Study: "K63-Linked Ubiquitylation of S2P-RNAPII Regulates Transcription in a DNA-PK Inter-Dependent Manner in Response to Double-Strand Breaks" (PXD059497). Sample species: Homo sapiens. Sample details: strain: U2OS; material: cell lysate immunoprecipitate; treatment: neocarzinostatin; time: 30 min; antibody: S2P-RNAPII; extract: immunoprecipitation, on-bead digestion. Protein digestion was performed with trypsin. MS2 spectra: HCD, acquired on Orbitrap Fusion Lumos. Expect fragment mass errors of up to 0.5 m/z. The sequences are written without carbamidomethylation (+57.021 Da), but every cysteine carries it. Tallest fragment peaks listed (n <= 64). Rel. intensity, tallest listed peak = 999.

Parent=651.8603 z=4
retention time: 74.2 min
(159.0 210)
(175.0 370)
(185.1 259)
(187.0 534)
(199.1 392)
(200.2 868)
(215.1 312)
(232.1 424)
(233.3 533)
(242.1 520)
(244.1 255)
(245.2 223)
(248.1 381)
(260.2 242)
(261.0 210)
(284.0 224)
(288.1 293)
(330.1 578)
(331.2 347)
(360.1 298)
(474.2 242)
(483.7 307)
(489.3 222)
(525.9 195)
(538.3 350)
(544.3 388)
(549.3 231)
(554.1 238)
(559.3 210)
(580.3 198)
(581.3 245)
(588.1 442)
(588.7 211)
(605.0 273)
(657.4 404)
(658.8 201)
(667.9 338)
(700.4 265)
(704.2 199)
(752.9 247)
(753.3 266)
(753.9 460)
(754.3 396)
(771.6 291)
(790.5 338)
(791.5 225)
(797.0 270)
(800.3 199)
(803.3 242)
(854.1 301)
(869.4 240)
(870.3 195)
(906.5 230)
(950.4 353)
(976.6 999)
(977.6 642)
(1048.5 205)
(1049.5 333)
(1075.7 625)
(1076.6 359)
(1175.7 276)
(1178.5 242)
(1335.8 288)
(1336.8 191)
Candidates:
1. SKTGLGLLQDSGLCVVADKLNFIR - high, 99%
Modified residues: only the fixed ones | Chemical formula: C114H194N32O35S | Calculated mass: 2603.4105 Da | Precursor error: +0.6 ppm | Explained intensity: 31% | Backbone bonds with an ion: 13 of 23 | Residues whose order the peaks leave open: S1-L5, L8-Q9, D10-S11, G12-L13, A17-D18, K19-L20, N21-F22
Annotated peaks:
(159.0 210) (n/a)
(175.0 370) (y1)
(185.1 259) (n/a)
(187.0 534) (n/a)
(199.1 392) (n/a)
(200.2 868) (n/a)
(215.1 312) (n/a)
(232.1 424) (n/a)
(233.3 533) (n/a)
(242.1 520) (n/a)
(244.1 255) (b5++)
(245.2 223) (n/a)
(248.1 381) (n/a)
(260.2 242) (n/a)
(261.0 210) (n/a)
(284.0 224) (n/a)
(288.1 293) (y2)
(330.1 578) (n/a)
(331.2 347) (n/a)
(360.1 298) (n/a)
(474.2 242) (n/a)
(483.7 307) (n/a)
(489.3 222) (n/a)
(525.9 195) (n/a)
(538.3 350) (n/a)
(544.3 388) (b6)
(549.3 231) (y4)
(554.1 238) (n/a)
(559.3 210) (n/a)
(580.3 198) (n/a)
(581.3 245) (n/a)
(588.1 442) (y10++)
(588.7 211) (n/a)
(605.0 273) (n/a)
(657.4 404) (b7)
(658.8 201) (n/a)
(667.9 338) (y11++)
(700.4 265) (n/a)
(704.2 199) (n/a)
(752.9 247) (n/a)
(753.3 266) (y13++)
(753.9 460) (n/a)
(754.3 396) (n/a)
(771.6 291) (n/a)
(790.5 338) (y6)
(791.5 225) (y6 isotope)
(797.0 270) (n/a)
(800.3 199) (n/a)
(803.3 242) (n/a)
(854.1 301) (y15++)
(869.4 240) (n/a)
(870.3 195) (n/a)
(906.5 230) (n/a)
(950.4 353) (n/a)
(976.6 999) (y8)
(977.6 642) (y8 isotope)
(1048.5 205) (n/a)
(1049.5 333) (n/a)
(1075.7 625) (y9)
(1076.6 359) (y9 isotope)
(1175.7 276) (n/a)
(1178.5 242) (n/a)
(1335.8 288) (n/a)
(1336.8 191) (n/a)